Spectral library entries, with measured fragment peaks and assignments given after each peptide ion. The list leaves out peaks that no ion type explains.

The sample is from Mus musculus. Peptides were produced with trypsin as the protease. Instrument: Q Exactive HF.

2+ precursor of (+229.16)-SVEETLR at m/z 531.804
(158.093, 277) y1-NH3
(175.119, 844) y1
(229.118, 77) internal VE
(230.170, 999) whole tag
(271.176, 95) y2-NH3
(288.203, 80) y2
(289.208, 93) a1
(317.202, 251) b1
(388.276, 124) a2
(389.251, 233) y3
(416.271, 257) b2
(517.318, 77) a3
(518.294, 162) y4
(545.314, 476) b3
(646.361, 165) a4
(674.356, 570) b4
(747.410, 130) a5
(757.393, 153) b5-H2O
(775.404, 233) b5
Chance of being right: 95%

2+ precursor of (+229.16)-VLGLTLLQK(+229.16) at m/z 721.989
(230.170, 999) whole tag
(301.244, 260) a1
(329.239, 324) b1
(376.276, 226) y1
(385.244, 32) internal LGLT
(442.322, 109) b2
(499.344, 188) b3
(504.334, 134) y2
(584.433, 33) a4
(612.428, 136) b4
(617.418, 104) y3
(695.465, 34) b5-H2O
(713.474, 231) b5
(831.549, 32) y5
(939.643, 52) b7
(1114.740, 53) y8
Chance of being right: 99%

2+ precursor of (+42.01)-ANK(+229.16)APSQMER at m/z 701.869
(158.092, 121) y1-NH3
(175.119, 560) y1
(228.098, 37) b2
(230.170, 999) whole tag
(295.140, 126) internal PSQ-H2O
(313.150, 108) internal PSQ
(557.361, 161) a3
(585.355, 405) b3
(628.399, 131) a4
(656.392, 392) b4
(730.318, 70) y6-NH3
(747.346, 227) y6
(818.383, 85) y7
(840.476, 86) b6
(968.536, 43) b7
Chance of being right: 99%